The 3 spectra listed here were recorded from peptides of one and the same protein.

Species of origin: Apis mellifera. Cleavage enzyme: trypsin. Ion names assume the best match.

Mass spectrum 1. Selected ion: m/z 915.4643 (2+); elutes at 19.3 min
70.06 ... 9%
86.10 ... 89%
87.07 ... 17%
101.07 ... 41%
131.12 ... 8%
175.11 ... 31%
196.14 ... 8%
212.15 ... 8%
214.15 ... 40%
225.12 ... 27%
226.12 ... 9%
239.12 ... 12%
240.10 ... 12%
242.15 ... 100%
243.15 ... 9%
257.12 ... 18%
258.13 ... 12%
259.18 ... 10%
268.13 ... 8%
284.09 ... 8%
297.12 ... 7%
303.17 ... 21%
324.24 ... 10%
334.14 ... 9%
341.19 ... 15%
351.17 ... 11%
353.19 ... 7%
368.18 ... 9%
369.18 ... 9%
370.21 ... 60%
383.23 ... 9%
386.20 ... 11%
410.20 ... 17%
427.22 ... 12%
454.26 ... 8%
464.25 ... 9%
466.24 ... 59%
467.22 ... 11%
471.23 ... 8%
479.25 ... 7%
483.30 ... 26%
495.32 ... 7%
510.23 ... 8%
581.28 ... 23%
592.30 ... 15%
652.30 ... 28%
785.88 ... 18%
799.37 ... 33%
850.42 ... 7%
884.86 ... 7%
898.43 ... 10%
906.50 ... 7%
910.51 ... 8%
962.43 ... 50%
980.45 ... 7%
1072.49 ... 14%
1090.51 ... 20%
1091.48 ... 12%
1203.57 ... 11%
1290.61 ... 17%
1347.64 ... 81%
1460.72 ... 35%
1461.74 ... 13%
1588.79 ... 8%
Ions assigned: 86.10 is immonium L/I; 101.07 is immonium Q; 175.11 is y1; 214.15 is a2; 225.12 is b2-NH3; 242.15 is b2; 257.12 is internal QQ; 303.17 is y2; 334.14 is internal FAD; 353.19 is b3-NH3; 370.21 is b3; 386.20 is internal QIGS; 466.24 is y3; 483.30 is b4; 510.23 is internal QYFA; 581.28 is y4; 652.30 is y5; 785.88 is y13-H2O++; 799.37 is y6; 850.42 is y14-NH3++; 962.43 is y7; 1072.49 is y8-H2O; 1090.51 is y8; 1203.57 is y9; 1290.61 is y10; 1347.64 is y11; 1460.72 is y12; 1461.74 is y12 isotope; 1588.79 is y13
Best match: IQQIGSIQYFADYQR 0.99

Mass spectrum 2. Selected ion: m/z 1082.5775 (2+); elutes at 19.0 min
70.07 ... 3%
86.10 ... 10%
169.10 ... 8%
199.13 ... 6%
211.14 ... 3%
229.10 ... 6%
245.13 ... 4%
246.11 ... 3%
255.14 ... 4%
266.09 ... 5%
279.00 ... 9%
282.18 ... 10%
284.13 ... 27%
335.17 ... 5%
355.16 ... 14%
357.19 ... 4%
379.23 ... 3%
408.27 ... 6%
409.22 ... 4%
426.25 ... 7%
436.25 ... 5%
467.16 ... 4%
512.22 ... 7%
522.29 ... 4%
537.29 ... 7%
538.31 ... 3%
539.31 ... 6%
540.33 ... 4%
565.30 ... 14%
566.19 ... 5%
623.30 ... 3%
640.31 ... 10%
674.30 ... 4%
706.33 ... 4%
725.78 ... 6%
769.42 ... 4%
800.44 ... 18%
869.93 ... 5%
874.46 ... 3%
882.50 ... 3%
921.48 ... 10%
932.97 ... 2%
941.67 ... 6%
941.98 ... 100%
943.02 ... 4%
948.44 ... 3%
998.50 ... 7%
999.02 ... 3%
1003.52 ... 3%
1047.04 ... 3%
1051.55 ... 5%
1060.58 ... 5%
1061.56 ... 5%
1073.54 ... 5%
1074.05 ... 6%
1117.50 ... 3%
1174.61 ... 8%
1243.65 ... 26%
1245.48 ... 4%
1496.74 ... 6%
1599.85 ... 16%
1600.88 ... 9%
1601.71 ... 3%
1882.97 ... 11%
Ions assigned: 70.07 is immonium P; 86.10 is immonium L/I; 169.10 is b2; 211.14 is internal PL; 229.10 is internal PM; 255.14 is y2-NH3; 282.18 is b3; 284.13 is internal PGE; 357.19 is internal PMK; 379.23 is b4; 409.22 is y4-NH3; 426.25 is y4; 436.25 is b5; 512.22 is internal PGEPM; 522.29 is y5-NH3; 537.29 is a6; 539.31 is y5; 565.30 is b6; 640.31 is internal PGEPMK; 769.42 is y7; 800.44 is y14++; 869.93 is b16++; 882.50 is y8; 921.48 is b9; 932.97 is y17-H2O++; 941.98 is y17++; 998.50 is y18++; 999.02 is y18++ isotope; 1047.04 is y19++; 1073.54 is precursor-H2O++; 1074.05 is precursor-NH3++; 1243.65 is y11; 1496.74 is b14; 1599.85 is y14; 1882.97 is y17
Best match: APLPGEPMKPYTLTEIPGPR 0.99

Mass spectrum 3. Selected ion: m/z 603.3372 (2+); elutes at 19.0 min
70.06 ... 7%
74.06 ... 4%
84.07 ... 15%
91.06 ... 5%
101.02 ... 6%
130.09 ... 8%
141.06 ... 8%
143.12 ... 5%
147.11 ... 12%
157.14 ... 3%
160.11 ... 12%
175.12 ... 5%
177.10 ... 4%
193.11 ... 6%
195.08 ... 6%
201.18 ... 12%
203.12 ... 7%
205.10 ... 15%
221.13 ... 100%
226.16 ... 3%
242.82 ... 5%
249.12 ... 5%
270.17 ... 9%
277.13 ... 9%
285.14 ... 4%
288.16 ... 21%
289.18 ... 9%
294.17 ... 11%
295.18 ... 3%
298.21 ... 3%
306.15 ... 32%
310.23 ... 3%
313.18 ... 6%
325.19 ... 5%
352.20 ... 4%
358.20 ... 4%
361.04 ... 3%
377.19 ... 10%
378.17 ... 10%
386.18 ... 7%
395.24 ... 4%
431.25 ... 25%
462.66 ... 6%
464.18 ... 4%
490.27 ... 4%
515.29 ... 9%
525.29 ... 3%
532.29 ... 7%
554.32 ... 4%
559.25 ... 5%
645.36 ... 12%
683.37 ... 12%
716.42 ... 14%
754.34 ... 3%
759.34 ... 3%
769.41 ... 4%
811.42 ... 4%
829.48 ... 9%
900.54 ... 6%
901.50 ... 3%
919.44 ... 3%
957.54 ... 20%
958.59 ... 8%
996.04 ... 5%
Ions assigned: 74.06 is a1; 130.09 is y1-NH3; 147.11 is y1; 177.10 is internal FG-CO; 205.10 is internal FG; 221.13 is a2; 249.12 is b2; 294.17 is y2; 295.18 is y2 isotope; 298.21 is internal LAL; 306.15 is b3; 352.20 is internal LTH; 377.19 is b4; 386.18 is internal THF; 431.25 is y3; 490.27 is b5; 532.29 is y4; 645.36 is y5; 716.42 is y6; 829.48 is y7; 900.54 is y8; 957.54 is y9
Best match: TFGALALTHFK 0.99

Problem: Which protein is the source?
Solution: 4-aminobutyrate aminotransferase, mitochondrial isoform X2 (412177, A0A7M7R9N0).

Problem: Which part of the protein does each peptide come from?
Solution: APLPGEPMKPYTLTEIPGPR (25-44), IQQIGSIQYFADYQR (55-69), TFGALALTHFK (213-223).

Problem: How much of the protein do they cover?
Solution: The peptides include 46 of the 493 residues of the protein (9%).